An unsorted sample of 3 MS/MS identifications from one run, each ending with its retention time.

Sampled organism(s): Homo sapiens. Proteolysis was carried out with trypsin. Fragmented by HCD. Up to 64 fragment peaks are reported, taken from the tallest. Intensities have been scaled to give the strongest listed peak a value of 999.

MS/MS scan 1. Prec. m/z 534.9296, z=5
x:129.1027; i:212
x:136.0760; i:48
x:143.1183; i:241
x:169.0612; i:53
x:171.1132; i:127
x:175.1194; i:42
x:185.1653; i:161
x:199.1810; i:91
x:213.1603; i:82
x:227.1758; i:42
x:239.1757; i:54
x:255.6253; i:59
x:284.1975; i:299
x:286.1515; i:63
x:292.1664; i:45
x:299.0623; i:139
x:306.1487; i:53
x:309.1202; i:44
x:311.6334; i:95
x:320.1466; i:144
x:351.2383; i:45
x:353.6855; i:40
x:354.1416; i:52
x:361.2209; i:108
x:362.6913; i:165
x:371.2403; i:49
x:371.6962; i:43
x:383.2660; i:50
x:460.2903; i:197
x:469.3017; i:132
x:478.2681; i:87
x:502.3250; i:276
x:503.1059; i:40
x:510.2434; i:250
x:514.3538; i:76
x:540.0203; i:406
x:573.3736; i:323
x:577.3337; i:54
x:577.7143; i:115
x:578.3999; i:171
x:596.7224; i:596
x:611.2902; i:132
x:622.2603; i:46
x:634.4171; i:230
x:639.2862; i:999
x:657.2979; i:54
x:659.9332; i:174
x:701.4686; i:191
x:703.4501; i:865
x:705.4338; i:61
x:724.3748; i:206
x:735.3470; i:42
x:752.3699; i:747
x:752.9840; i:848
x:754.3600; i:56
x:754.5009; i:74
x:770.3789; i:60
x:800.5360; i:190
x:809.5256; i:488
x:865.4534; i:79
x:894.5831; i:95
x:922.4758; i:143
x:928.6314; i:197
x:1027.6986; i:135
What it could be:
1) EGANREILGIIVSYKVKVKLVVSR - firm, 99%
What each peak is: {"imm Y": 136.0760, "internal LG-CO": 143.1183, "b2-H2O": 169.0612, "internal LG": 171.1132, "y1": 175.1194, "internal IV-CO": 185.1653, "internal IL-CO": 199.1810, "internal IV": 213.1603, "internal IL": 227.1758, "b5-H2O++": 255.6253, "internal ILG": 284.1975, "internal RE": 286.1515, "internal YK": 292.1664, "b6-H2O++": 320.1466, "y6++": 351.2383, "b4-H2O": 354.1416, "y3": 361.2209, "internal GIIV": 383.2660, "y4": 460.2903, "y12+++": 469.3017, "internal VSYK": 478.2681, "y13+++": 502.3250, "b5-H2O": 510.2434, "y9++": 514.3538, "y14+++": 540.0203, "y5": 573.3736, "y15+++": 577.7143, "y10++": 578.3999, "y16+++": 596.7224, "y17+++": 634.4171, "b6-H2O": 639.2862, "b6": 657.2979, "y11++": 659.9332, "y6": 701.4686, "y12++": 703.4501, "b7-H2O": 752.3699, "y13++": 752.9840, "b7": 770.3789, "y7": 800.5360, "y14++": 809.5256, "b8-H2O": 865.4534, "y16++": 894.5831, "b9-H2O": 922.4758, "y8": 928.6314, "y9": 1027.6986}
Eluted at 56.5 min

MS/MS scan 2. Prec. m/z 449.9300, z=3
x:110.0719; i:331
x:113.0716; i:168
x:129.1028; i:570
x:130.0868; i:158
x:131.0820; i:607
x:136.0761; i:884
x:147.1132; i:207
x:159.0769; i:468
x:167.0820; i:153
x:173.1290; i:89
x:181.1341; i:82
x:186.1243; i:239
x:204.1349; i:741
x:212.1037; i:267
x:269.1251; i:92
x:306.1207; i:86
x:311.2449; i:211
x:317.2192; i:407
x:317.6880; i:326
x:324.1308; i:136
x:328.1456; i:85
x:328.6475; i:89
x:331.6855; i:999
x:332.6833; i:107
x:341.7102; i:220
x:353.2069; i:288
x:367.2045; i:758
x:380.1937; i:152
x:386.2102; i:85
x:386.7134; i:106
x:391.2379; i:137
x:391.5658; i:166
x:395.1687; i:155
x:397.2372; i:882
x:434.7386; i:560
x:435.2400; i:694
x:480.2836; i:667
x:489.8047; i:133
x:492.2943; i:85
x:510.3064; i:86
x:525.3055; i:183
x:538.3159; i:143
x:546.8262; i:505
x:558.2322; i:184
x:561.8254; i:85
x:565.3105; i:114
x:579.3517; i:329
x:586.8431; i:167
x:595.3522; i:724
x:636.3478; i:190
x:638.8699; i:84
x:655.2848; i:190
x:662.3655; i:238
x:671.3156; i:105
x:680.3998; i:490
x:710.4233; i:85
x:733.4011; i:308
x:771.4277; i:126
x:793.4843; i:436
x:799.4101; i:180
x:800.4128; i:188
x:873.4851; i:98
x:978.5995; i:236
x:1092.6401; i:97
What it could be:
1) ASPNGKLTVYLGK - firm, 99%
What each peak is: {"y1-H2O": 129.1028, "y1-NH3": 130.0868, "a2": 131.0820, "imm Y": 136.0761, "y1": 147.1132, "b2": 159.0769, "y2-H2O": 186.1243, "y2": 204.1349, "internal PN": 212.1037, "internal PNG": 269.1251, "y3": 317.2192, "y11+++": 397.2372, "y4": 480.2836, "y9++": 489.8047, "internal PNGKL": 510.3064, "y10-NH3++": 538.3159, "y10++": 546.8262, "y5": 579.3517, "y11-NH3++": 586.8431, "y11++": 595.3522, "y12++": 638.8699, "y6": 680.3998, "y7": 793.4843, "y9": 978.5995, "y10": 1092.6401}
Eluted at 34.7 min

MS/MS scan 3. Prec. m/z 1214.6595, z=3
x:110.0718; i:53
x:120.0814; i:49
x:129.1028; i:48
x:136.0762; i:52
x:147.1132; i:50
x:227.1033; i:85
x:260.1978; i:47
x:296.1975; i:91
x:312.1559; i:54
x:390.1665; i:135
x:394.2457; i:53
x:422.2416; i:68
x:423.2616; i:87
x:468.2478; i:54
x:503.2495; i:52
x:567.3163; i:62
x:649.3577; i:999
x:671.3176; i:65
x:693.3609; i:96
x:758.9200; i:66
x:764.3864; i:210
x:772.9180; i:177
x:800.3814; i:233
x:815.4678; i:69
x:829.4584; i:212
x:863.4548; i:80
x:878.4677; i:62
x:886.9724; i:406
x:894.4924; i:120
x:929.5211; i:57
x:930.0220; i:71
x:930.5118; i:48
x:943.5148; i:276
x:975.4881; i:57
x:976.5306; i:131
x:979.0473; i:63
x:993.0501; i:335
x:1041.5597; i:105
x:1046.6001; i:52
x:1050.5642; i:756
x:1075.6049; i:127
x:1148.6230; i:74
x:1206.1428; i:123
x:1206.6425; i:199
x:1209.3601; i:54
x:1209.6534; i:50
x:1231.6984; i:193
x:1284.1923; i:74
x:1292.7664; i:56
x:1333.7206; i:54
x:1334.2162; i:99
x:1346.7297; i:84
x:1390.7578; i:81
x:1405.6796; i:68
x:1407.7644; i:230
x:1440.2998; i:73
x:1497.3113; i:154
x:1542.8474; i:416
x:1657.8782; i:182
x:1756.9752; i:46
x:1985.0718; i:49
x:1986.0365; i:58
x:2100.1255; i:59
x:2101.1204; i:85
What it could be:
1) LTVYLGKRDFVDHIDLVDPVDGVVLVDPEYLK - firm, 99%
What each peak is: {"imm H": 110.0718, "imm F": 120.0814, "y1-H2O": 129.1028, "imm Y": 136.0762, "y1": 147.1132, "internal PE": 227.1033, "y2": 260.1978, "b3-H2O": 296.1975, "internal VDP": 312.1559, "internal PEY": 390.1665, "y3": 423.2616, "internal PVDGV": 468.2478, "internal PEYL": 503.2495, "internal PVDGVV": 567.3163, "y5": 649.3577, "y6": 764.3864, "b13++": 772.9180, "b14++": 829.4584, "y7": 863.4548, "b15-NH3++": 878.4677, "b15++": 886.9724, "b16++": 943.5148, "y8": 976.5306, "b17++": 993.0501, "b18-H2O++": 1041.5597, "b9": 1046.6001, "b18++": 1050.5642, "y9": 1075.6049, "b20++": 1148.6230, "b21++": 1206.1428, "b21++ iso1": 1206.6425, "y11": 1231.6984, "b23++": 1284.1923, "b24++": 1333.7206, "b24++ iso1": 1334.2162, "y12": 1346.7297, "b12": 1407.7644, "b27++": 1497.3113, "y14": 1542.8474, "b18": 2100.1255, "b18 iso1": 2101.1204}
Eluted at 60.6 min